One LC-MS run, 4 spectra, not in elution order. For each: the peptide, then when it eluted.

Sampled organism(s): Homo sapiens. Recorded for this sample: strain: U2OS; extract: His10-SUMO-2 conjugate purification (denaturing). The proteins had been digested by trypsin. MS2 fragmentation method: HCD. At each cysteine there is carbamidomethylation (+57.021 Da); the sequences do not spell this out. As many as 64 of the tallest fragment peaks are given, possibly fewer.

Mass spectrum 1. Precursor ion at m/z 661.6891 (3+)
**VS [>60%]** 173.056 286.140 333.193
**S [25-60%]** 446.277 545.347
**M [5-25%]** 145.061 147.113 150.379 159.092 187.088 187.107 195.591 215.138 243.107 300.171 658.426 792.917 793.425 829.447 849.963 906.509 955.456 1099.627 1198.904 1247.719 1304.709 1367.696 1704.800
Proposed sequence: [Carbamyl]-ELISGHGFAQNQLVIWK - 0.99
Interpreted peaks: 145.061 is a1, 147.113 is y1, 159.092 is W immonium, 173.056 is b1, 243.107 is internal QN, 286.140 is b2, 300.171 is internal IW, 333.193 is y2, 446.277 is y3, 545.347 is y4, 658.426 is y5, 792.917 is y14²⁺, 793.425 is y14²⁺+i, 955.456 is b9, 1099.627 is y9
RT: 82.8 min

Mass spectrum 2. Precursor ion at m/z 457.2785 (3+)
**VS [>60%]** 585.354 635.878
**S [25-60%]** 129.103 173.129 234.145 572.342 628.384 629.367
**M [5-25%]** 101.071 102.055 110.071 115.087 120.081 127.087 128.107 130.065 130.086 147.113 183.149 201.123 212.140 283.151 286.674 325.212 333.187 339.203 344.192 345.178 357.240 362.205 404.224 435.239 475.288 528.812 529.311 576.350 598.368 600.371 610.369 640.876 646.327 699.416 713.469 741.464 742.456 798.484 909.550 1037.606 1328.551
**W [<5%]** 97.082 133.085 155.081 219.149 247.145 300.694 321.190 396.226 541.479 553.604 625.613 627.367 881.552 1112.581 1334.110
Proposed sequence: VTIRASLGPLQSK - 0.99
Interpreted peaks: 101.071 is Q immonium, 127.087 is internal GP-CO, 129.103 is y1-H2O, 130.086 is y1-NH3, 147.113 is y1, 155.081 is internal GP, 173.129 is a2, 201.123 is b2, 234.145 is y2, 286.674 is y5²⁺, 339.203 is internal PLQ, 344.192 is y3-H2O, 345.178 is y3-NH3, 362.205 is y3, 396.226 is internal GPLQ, 475.288 is y4, 528.812 is y10²⁺, 572.342 is y5, 576.350 is y11-H2O²⁺, 585.354 is y11²⁺, 610.369 is b6-H2O, 627.367 is y12-NH3²⁺, 628.384 is b6, 629.367 is y6, 635.878 is y12²⁺, 713.469 is a7, 741.464 is b7, 798.484 is b8
RT: 48.1 min

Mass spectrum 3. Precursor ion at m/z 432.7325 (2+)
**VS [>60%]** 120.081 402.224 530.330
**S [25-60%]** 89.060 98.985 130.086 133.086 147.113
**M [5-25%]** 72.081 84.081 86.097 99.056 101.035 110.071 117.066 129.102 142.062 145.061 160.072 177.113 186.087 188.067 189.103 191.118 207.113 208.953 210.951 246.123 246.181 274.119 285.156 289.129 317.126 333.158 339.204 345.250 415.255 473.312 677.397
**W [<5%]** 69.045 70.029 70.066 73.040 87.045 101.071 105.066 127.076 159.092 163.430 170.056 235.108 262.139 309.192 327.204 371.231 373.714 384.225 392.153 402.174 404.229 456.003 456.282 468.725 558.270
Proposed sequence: [Carbamyl]-GSFGQVVK - 0.99
Interpreted peaks: 72.081 is V immonium, 73.040 is a1, 84.081 is K-NH3 immonium, 101.035 is b1, 101.071 is Q immonium, 120.081 is F immonium, 129.102 is y1-H2O, 130.086 is y1-NH3, 147.113 is y1, 160.072 is a2, 170.056 is b2-H2O, 186.087 is internal GQ, 188.067 is b2, 207.113 is internal SF-CO, 235.108 is internal SF, 246.181 is y2, 285.156 is internal GQV, 317.126 is b3-H2O, 327.204 is internal QVV, 333.158 is internal FGQ, 339.204 is y6²⁺, 345.250 is y3, 373.714 is y7-H2O²⁺, 384.225 is internal GQVV, 392.153 is b4, 456.282 is y4-NH3, 473.312 is y4, 530.330 is y5, 677.397 is y6
RT: 45.7 min

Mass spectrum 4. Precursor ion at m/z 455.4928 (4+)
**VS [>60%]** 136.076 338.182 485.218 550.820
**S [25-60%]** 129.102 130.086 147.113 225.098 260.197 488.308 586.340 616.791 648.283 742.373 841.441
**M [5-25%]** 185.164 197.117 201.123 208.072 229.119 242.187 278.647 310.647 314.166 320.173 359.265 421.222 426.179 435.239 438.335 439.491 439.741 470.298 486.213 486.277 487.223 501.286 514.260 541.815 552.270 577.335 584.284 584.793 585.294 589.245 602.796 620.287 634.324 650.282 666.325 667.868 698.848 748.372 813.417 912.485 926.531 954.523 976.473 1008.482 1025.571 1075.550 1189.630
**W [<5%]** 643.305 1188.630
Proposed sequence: SHLM[Oxidation]YAVREEVEVLK - 0.99
Interpreted peaks: 129.102 is y1-H2O, 130.086 is y1-NH3, 136.076 is Y immonium, 147.113 is y1, 201.123 is internal EV-CO, 225.098 is b2, 229.119 is internal EV, 242.187 is y2-H2O, 260.197 is y2, 320.173 is b3-H2O, 338.182 is b3, 359.265 is y3, 421.222 is b4-CH4SO, 439.491 is p-CH4SO⁴⁺, 439.741 is p-CH4SO⁴⁺+i, 470.298 is y4-H2O, 485.218 is b4, 488.308 is y4, 501.286 is y8²⁺, 514.260 is internal VREE, 541.815 is y9-H2O²⁺, 550.820 is y9²⁺, 552.270 is b9²⁺, 577.335 is y10-H2O²⁺, 584.284 is b5-CH4SO, 586.340 is y10²⁺, 616.791 is b10²⁺, 620.287 is a5, 648.283 is b5, 666.325 is b11²⁺, 667.868 is y11²⁺
RT: 50.6 min